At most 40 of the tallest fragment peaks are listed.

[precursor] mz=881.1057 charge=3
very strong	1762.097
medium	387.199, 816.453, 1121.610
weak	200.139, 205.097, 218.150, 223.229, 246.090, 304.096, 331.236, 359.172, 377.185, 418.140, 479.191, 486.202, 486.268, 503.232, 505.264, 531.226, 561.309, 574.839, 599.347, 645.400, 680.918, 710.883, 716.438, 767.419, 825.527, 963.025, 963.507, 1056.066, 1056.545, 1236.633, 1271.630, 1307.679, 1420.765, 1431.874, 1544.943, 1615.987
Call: DGMNIWYEVILADPAHPTISKDR, probability 99%
Modifications: none | Calculated monoisotopic mass: 2640.3006 Da | Precursor error: -2.0 ppm | Intensity explained: 28% | Taxon: Nitrososphaera viennensis | Observed mass: 2640.295 Da
Peak labels:
- y_10, 1121.61
- y_7, 816.45
- b_4, 418.14
- b_5, 531.23
- y_13, 1420.77
- y_10++, 561.31
- y_18++, 1056.07
- y_11, 1236.63
- y_14++, 767.42
- b_3, 304.10
- y_13++, 710.88
- int(WYE), 479.19
- y_12, 1307.68
- y_17++, 963.03
- a_5, 503.23
- y_4, 505.26

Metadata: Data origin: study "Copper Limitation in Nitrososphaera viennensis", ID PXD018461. Organism: Nitrososphaera viennensis EN76. The sample: strain: EN76; material: cells; treatment: copper limitation (TETA chelator); time: 13 days; extract: TRIzol protein extract. Peptides were generated by digestion with trypsin. Recorded on Q Exactive Plus. Fragment m/z values are singly charged equivalents where a charge could be assigned, and as recorded otherwise.